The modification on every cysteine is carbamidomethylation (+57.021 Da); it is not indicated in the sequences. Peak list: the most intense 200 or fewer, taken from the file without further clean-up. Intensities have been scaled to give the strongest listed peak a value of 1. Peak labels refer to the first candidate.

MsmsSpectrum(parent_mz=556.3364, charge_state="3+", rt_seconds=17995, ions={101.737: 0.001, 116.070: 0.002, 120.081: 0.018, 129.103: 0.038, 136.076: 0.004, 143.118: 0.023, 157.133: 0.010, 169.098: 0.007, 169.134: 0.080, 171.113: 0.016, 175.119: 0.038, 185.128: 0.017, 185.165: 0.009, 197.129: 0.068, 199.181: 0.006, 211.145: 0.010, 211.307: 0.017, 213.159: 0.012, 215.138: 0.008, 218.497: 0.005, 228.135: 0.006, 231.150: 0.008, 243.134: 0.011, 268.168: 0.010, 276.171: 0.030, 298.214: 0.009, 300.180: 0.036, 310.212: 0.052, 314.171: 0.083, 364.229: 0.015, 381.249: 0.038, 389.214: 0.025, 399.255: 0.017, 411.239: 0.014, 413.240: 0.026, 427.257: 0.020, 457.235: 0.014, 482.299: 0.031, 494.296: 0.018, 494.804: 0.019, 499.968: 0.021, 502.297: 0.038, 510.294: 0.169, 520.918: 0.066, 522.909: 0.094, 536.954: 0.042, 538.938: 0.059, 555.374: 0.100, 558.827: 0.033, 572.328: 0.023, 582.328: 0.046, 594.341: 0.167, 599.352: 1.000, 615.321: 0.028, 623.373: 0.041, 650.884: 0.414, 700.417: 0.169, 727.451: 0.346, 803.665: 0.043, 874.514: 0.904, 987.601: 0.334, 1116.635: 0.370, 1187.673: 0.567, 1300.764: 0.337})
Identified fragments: y1 +R = 175.119; y3 +VD = 389.214; y4 +L = 502.297; y5 +P = 599.352; y5(2+) = 300.180; y6 +K = 727.451; y6(2+) = 364.229; y7 +F = 874.514; y8 +I = 987.601; y8(2+) = 494.296; y9 +E = 1116.635; y9(2+) = 558.827; y10 +A = 1187.673; y10(2+) = 594.341; y11 +L = 1300.764; y11(2+) = 650.884; y12(2+) +V = 700.417; b2 +VA = 171.113; b3 +P = 268.168; y5-NH3 = 582.328; a2 = 143.118; int. LA-CO = 157.133; int. AP = 169.098; int. PV-CO = 169.134; int. LA = 185.128; int. VL-CO = 185.165; int. PV = 197.129; int. PL = 211.145; int. VL = 213.159; int. EI-CO = 215.138; int. EI = 243.134; int. FK = 276.171; int. PVL = 310.212; int. LAE = 314.171; int. APVL = 381.249; int. VLAE = 413.240; int. LAEI = 427.257; int. PVLAE = 510.294; int. PVLAEI = 623.373; Imm-F = 120.081
Top candidate: VAPVLAEIFKPLVDR
Assignment confidence: near certain, 99%
Chemical formula: C79H131N19O20
Share of listed intensity explained: 89%
Bond coverage: 12 of 14
Neutral mass: 1665.987 Da
Order taken from the database: V1-A2, V13-D14

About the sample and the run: Species listed for the study: Homo sapiens and Toxoplasma gondii RH. Sample details: strain: RH AP2XII-1 mAID / AP2XI-2 mAID; material: infected human foreskin fibroblast cells; genotype: AP2XII-1 and AP2XI-2 conditional double knockdown (auxin-inducible degron); treatment: indole-3-acetic acid (AP2 depletion); time: 48 h; medium: DMEM with 10% fetal bovine serum. Digestion of the proteins employed trypsin. The spectra were recorded on Q Exactive HF.